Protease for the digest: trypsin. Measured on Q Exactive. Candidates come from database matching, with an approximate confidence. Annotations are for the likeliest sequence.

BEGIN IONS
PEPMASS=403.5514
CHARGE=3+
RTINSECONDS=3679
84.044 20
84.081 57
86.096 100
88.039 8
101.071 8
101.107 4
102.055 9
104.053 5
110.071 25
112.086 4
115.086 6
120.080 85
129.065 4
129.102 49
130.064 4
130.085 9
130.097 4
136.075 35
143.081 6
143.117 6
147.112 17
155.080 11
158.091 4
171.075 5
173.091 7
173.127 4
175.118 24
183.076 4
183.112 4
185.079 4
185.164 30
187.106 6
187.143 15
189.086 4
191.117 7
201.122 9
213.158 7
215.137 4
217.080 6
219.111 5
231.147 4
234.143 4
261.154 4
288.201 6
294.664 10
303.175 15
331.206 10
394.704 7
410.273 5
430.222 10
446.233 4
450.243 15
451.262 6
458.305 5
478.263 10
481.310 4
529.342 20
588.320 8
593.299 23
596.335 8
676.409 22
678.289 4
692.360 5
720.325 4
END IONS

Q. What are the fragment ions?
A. 175.118 is y1, 303.175 is y2, 450.243 is y3, 410.273 is b4, 481.310 is b5, 596.335 is b6, 158.091 is y1-NH3, 101.107 is a1, 84.044 is Q-NH3 immonium, 84.081 is K-NH3 immonium, 86.096 is L/I immonium, 88.039 is D immonium, 101.071 is Q immonium, 112.086 is R-NH3 immonium, 120.080 is F immonium, 136.075 is Y immonium

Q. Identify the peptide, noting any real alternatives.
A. KPLAADYFQR
Chance of being right: 99%
Competing matches: n/a

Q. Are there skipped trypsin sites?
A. None.